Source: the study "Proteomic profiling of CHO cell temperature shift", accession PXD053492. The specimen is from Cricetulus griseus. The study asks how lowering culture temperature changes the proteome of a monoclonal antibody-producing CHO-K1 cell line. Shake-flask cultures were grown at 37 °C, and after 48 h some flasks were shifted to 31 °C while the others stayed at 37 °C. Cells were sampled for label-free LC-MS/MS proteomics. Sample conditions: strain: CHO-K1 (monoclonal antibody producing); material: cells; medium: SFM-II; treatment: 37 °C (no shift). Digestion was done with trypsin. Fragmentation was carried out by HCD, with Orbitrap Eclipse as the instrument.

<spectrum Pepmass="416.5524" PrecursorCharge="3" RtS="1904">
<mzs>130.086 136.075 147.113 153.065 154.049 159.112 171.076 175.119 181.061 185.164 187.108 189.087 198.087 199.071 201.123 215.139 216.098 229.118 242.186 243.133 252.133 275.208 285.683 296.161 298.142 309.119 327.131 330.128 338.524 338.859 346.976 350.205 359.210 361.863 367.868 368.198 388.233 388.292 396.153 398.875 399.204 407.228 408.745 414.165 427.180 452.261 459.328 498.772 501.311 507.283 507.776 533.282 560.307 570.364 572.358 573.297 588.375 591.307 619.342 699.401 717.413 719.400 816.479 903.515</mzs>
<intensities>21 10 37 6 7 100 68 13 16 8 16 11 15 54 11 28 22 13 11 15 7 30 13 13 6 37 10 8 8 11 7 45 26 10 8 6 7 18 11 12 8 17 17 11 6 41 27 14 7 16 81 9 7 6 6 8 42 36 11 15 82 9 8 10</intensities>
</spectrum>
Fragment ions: 147.113 is y1, 275.208 is y2, 388.292 is y3, 459.328 is y4, 588.375 is y5, 717.413 is y6, 359.210 is y6²⁺, 816.479 is y7, 408.745 is y7²⁺, 903.515 is y8, 452.261 is y8²⁺, 130.086 is y1-NH3, 570.364 is y5-H2O, 285.683 is y5-H2O²⁺, 699.401 is y6-H2O, 350.205 is y6-H2O²⁺, 507.283 is y9-H2O²⁺, 507.776 is y9-NH3²⁺, 199.071 is b2-H2O, 327.131 is b3-H2O, 414.165 is b4-H2O, 189.087 is a2, 159.112 is int SV-CO, 187.108 is int SV, 198.087 is int SQ-H2O, 201.123 is int VE-CO, 216.098 is int SQ, 229.118 is int VE, 242.186 is int LK, 330.128 is int EEA
Best match: ESQSVEEALKK
Estimated confidence: 0.99
Chemical formula: C52H90N14O21; Calculated monoisotopic mass: 1246.6405 Da; Precursor error: -4.1 ppm; Backbone bonds with an ion: 8 of 10; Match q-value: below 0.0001; Precursor neutral mass: 1246.635 Da; Order taken from the database: E1-Q3